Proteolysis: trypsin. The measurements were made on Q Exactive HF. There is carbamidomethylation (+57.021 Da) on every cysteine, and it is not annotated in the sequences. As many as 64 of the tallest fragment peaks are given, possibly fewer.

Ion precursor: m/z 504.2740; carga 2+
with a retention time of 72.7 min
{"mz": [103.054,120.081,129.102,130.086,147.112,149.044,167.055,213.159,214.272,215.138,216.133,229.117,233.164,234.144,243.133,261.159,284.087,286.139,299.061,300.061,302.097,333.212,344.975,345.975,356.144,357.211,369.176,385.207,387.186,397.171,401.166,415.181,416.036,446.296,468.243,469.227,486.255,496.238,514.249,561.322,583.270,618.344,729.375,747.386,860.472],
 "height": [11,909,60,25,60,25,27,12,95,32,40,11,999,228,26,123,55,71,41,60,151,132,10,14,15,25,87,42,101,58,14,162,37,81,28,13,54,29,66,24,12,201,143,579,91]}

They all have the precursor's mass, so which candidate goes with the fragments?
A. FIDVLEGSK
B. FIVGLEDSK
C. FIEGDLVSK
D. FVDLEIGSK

Option C: FIEGDLVSK.

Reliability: very strong
Fragment annotation:
ion	m/z
imm(F)	120.081
y1-H2O+	129.102
y1-NH3+	130.086
y1+	147.112
int(LV)	213.159
y4-NH3++	215.138
y2-H2O+	216.133
int(DL)	229.117
a2+	233.164
y2+	234.144
int(IE)	243.133
b2+	261.159
int(EGD-H2O)	284.087
int(GDL)	286.139
int(EGD)	302.097
y3+	333.212
int(GDLV)	385.207
int(IEGD)	415.181
y4+	446.296
y5+	561.322
y6+	618.344
y7-H2O+	729.375
y7+	747.386
y8+	860.472